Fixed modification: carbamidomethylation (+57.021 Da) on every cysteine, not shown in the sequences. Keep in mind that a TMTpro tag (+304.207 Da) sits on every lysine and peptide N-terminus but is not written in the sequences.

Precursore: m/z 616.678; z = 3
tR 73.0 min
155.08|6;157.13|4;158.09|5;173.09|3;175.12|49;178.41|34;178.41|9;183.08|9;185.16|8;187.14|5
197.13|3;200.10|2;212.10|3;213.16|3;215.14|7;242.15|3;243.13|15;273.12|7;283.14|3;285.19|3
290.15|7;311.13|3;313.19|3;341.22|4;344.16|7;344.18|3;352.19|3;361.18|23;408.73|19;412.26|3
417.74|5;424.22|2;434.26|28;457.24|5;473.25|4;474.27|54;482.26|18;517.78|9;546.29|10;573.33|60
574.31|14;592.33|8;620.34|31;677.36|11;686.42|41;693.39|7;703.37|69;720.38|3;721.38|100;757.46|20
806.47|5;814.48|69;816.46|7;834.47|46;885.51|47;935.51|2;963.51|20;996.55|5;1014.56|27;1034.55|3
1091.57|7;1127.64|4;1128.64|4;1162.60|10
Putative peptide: EWTLEAGALVLADR
Confidence in the match: 0.99
Modified residues: only the fixed ones | Molecular formula: C77[13C]7H135N19[15N]2O25 | Theoretical neutral mass: 1847.0114 Da | Bonds covered: 13 of 13 | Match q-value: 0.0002 | Protein's organism: Homo sapiens | Residues the ladder does not order: none
Fragment matches: 175.12 = y(1), 290.15 = y(2), 361.18 = y(3), 474.27 = y(4), 573.33 = y(5), 686.42 = y(6), 757.46 = y(7), 814.48 = y(8), 885.51 = y(9), 1014.56 = y(10), 1127.64 = y(11), 434.26 = b(1), 620.34 = b(2), 721.38 = b(3), 834.47 = b(4), 963.51 = b(5), 1034.55 = b(6), 1091.57 = b(7), 1162.60 = b(8), 158.09 = y(1)-NH3, 273.12 = y(2)-NH3, 344.16 = y(3)-NH3, 457.24 = y(4)-NH3, 996.55 = y(10)-H2O, 703.37 = b(3)-H2O, 816.46 = b(4)-H2O, 693.39 = a(3), 806.47 = a(4), 935.51 = a(5), 185.16 = internal-LV-CO, 187.14 = internal-TL-CO, 197.13 = internal-TL-H2O, 200.10 = internal-AGA, 213.16 = internal-LV, 215.14 = internal-TL, 242.15 = internal-GAL, 243.13 = internal-LE, 313.19 = internal-AGAL, 341.22 = internal-GALV, 344.18 = internal-TLE, 1128.64 = y(11) isotope

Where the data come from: The material is from Homo sapiens. The digest was prepared with trypsin. Data were collected with HCD fragmentation on Orbitrap Fusion Lumos.